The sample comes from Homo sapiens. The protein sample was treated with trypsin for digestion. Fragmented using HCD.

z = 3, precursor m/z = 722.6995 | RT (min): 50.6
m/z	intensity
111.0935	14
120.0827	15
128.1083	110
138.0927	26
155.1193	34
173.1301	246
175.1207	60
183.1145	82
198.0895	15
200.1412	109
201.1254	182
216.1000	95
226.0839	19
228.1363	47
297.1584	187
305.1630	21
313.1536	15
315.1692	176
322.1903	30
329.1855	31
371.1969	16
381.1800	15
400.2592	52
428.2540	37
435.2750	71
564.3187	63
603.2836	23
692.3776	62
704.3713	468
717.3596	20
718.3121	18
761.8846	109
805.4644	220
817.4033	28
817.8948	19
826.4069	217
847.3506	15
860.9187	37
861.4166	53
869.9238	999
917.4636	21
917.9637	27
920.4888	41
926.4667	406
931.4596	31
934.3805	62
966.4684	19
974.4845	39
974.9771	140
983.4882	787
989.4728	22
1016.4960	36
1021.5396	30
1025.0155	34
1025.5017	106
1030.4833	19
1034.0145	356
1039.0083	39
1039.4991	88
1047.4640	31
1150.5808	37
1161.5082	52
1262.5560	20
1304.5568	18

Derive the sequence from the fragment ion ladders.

At charge 3+, a precursor m/z of 722.6995 gives a neutral mass of 2165.077 Da.

y ladder as read from the C-terminus, with water plus a proton (19.018) as the base:
y1 175.1207: +156.1029 = R
y2 322.1903: +147.0696 = F
y3 435.2750: +113.0847 = L/I
y4 564.3187: +129.0437 = E
y5 692.3776: +128.0589 = Q
y6 805.4644: +113.0868 = L/I
y7 920.4888: +115.0244 = D
y8 1021.5396: +101.0508 = T
y9 1150.5808: +129.0412 = E
From the last y ion to the intact peptide (MH+): 1015.50 = an unresolved gap

b-ion series, N-terminus onward, starting at 1.007 (a proton):
b2 201.1254: +200.1181 = a gap that may be L/I + S, or T + V (this step gives no order)
b3 315.1692: +114.0438 = N
b4 428.2540: +113.0848 = L/I

Across the two ladders, b 428.2540 to the complement of y 1150.5808: 588.26 = an unresolved gap

Reading, N- to C-terminus: [gap 200.1181]NL[gap 588.26]ETDLQELFR (unresolved stretches are given as masses). Mass does not tell L from I, so L stands for either.

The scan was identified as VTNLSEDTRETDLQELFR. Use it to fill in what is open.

200.1181 = VT (calculated 200.116)
588.26 = SEDTR (calculated 588.250)
The peptide's calculated mass is 2165.060 Da.

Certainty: high
Annotation:
175.1207  y1
322.1903  y2
435.2750  y3
564.3187  y4
692.3776  y5
805.4644  y6
920.4888  y7
1021.5396  y8
1150.5808  y9
704.3713  y11^2+
761.8846  y12^2+
826.4069  y13^2+
869.9238  y14^2+
926.4667  y15^2+
983.4882  y16^2+
1034.0145  y17^2+
201.1254  b2
315.1692  b3
428.2540  b4
305.1630  y2-NH3
817.4033  y13-H2O^2+
817.8948  y13-NH3^2+
860.9187  y14-H2O^2+
861.4166  y14-NH3^2+
917.4636  y15-H2O^2+
974.4845  y16-H2O^2+
974.9771  y16-NH3^2+
1025.0155  y17-H2O^2+
1025.5017  y17-NH3^2+
183.1145  b2-H2O
297.1584  b3-H2O
173.1301  a2
400.2592  a4
198.0895  TN-H2O internal
200.1412  NL-CO internal
216.1000  TN internal
228.1363  NL internal
329.1855  TNL internal
371.1969  LQE internal
120.0827  imm F
917.9637  y15-H2O^2+ M+1